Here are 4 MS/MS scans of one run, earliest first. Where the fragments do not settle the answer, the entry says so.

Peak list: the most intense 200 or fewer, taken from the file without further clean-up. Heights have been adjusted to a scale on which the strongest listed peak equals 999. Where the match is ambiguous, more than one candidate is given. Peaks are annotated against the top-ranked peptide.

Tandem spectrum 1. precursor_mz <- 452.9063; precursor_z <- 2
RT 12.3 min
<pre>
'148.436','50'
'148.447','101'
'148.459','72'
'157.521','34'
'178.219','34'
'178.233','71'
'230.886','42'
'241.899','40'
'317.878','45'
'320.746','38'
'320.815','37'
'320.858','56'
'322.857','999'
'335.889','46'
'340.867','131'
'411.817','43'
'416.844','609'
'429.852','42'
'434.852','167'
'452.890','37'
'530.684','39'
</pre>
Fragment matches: nothing assigned
Top candidate: unidentified

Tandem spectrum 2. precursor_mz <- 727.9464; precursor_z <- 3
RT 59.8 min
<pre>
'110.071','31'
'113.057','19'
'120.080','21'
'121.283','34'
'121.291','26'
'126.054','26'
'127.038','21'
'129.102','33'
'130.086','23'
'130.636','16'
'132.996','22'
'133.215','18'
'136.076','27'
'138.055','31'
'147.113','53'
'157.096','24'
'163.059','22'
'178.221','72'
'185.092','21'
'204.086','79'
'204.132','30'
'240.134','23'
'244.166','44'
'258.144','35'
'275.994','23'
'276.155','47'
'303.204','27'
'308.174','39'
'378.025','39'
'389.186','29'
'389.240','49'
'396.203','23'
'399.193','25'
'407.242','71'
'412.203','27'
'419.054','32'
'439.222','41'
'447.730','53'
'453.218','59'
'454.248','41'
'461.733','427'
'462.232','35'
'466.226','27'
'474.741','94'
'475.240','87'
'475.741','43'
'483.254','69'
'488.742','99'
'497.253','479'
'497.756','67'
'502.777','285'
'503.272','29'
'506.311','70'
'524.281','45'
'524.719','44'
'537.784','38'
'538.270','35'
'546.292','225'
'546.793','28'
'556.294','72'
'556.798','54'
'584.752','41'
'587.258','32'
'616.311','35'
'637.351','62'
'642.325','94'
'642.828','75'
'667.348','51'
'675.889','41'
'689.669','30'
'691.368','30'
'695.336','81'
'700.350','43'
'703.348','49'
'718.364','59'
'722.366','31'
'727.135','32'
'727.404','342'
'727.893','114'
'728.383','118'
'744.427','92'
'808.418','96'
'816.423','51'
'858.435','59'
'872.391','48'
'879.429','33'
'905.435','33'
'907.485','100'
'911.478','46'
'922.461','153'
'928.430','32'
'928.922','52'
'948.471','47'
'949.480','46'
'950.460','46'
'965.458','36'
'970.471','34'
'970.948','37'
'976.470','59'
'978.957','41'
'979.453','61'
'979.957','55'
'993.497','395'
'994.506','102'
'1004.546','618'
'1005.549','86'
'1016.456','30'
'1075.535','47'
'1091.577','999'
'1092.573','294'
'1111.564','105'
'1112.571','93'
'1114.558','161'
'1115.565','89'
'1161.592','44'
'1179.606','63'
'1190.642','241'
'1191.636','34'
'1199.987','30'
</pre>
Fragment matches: nothing assigned
Top candidate: no peptide assigned

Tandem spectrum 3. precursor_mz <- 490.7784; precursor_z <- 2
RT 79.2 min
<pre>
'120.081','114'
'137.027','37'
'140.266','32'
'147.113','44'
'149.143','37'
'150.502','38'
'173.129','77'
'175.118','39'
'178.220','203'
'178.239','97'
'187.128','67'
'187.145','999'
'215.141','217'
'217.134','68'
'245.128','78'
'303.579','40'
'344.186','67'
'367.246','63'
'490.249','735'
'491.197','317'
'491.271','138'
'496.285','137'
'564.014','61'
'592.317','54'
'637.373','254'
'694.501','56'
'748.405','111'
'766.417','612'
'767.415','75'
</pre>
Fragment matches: y1 +K = 147.113 | y5 = 637.373 | y6 +E = 766.417 | b2 +TL = 215.141 | b3 +E = 344.186 | y6-H2O = 748.405 | a2 = 187.145 | int(FP-CO) = 217.134 | int(FP) = 245.128 | int(FPFV) = 491.271 | imm(F) = 120.081 | y6 13C = 767.415
Top candidate: TLEFPFVK [0.45]; else other [0.55]

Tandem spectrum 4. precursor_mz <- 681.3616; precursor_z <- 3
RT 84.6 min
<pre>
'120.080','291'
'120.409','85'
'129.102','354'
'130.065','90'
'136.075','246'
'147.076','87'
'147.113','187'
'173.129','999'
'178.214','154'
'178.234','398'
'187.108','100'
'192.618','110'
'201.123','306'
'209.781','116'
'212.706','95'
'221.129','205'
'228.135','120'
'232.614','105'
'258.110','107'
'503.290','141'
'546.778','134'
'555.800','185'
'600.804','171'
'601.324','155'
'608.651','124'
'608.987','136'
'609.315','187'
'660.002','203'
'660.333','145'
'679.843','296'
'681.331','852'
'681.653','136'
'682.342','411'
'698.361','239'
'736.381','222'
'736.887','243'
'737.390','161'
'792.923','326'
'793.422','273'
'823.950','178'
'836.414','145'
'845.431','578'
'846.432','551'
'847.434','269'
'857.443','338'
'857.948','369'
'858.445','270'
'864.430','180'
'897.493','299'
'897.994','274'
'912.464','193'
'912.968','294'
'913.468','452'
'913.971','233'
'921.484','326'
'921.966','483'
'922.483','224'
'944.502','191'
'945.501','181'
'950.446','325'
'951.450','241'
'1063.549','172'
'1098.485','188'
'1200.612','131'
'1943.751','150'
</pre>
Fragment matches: y1 +K = 147.113 | y10 = 1063.549 | y11 +H = 1200.612 | y11 2+ = 600.804 | y14 2+ +LSA = 736.381 | y15 2+ +L = 792.923 | y16 2+ +E = 857.443 | y17 2+ +Q = 921.484 | b2 +SL = 201.123 | y1-H2O = 129.102 | y17-H2O 2+ = 912.464 | y17-NH3 2+ = 912.968 | a2 = 173.129 | int(GAE) = 258.110 | y14 2+ 13C = 736.887 | y14 2+ 13C2 = 737.390 | y15 2+ 13C = 793.422 | y16 2+ 13C = 857.948 | y16 2+ 13C2 = 858.445 | y17-NH3 2+ 13C = 913.468 | y17-NH3 2+ 13C2 = 913.971
Top candidate: SLQELLSAHSLSSWGAEVK [0.90]
Chemical formula: C90H144N24O30
Backbone bonds with an ion: 7 of 18
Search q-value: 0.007
Protein: Poly [ADP-ribose] polymerase (Parp1, Q921K2)
Taxon: Mus musculus

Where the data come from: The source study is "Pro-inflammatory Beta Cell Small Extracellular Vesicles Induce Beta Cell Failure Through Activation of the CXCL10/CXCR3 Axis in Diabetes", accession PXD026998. The material is from Mus musculus. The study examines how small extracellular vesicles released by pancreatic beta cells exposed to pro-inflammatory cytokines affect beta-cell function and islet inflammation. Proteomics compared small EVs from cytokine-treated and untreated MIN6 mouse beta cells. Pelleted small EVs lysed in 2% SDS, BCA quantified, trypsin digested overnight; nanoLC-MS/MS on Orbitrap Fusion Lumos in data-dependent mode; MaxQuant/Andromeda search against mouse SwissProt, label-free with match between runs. Sample details: strain: MIN6; material: small extracellular vesicles from beta cells. Protein cleavage by trypsin. MS/MS on Orbitrap Fusion Lumos, fragmentation by HCD.